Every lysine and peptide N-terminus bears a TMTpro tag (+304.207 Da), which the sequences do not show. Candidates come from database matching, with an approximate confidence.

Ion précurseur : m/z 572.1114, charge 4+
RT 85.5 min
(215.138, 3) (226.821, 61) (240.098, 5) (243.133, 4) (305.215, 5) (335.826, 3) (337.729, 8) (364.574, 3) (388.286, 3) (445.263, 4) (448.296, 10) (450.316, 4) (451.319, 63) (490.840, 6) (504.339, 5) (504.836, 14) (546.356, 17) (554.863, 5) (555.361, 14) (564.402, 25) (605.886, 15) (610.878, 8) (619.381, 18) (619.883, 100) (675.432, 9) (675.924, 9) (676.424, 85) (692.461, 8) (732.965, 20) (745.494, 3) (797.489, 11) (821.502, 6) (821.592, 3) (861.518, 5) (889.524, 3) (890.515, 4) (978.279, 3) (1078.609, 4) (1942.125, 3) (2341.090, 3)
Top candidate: KTGITELLEQIK (99%)
Chemical formula: C85[13C]21H184N18[15N]6O29
Calculated monoisotopic mass: 2284.4188 Da
Error: -1.0 ppm
Intensity explained: 70%
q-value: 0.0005
Protein match: Translation initiation factor IF-2 (infB, Q6MMS6)
Location: 619-630
Fragment matches:
* 451.319 = y1
* 564.402 = y2
* 692.461 = y3
* 821.502 = y4
* 448.296 = b3++
* 504.836 = b4++
* 555.361 = b5++
* 619.883 = b6++
* 676.424 = b7++
* 732.965 = b8++
* 797.489 = b9++
* 861.518 = b10++
* 675.432 = y3-NH3
* 546.356 = b5-H2O++
* 610.878 = b6-H2O++
* 215.138 = internal IT
* 243.133 = internal EL
* 305.215 = cleaved tag

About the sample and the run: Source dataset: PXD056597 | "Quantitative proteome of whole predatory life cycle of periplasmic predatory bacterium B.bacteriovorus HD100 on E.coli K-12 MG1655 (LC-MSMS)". Species: Bdellovibrio bacteriovorus HD100. Experimental condition: strain: HD100 and K-12 MG1655; material: cell pellet; genotype: wild type; medium: Ca/HEPES buffer. The enzyme used for digestion was trypsin. Acquisition instrument: Orbitrap Fusion Lumos.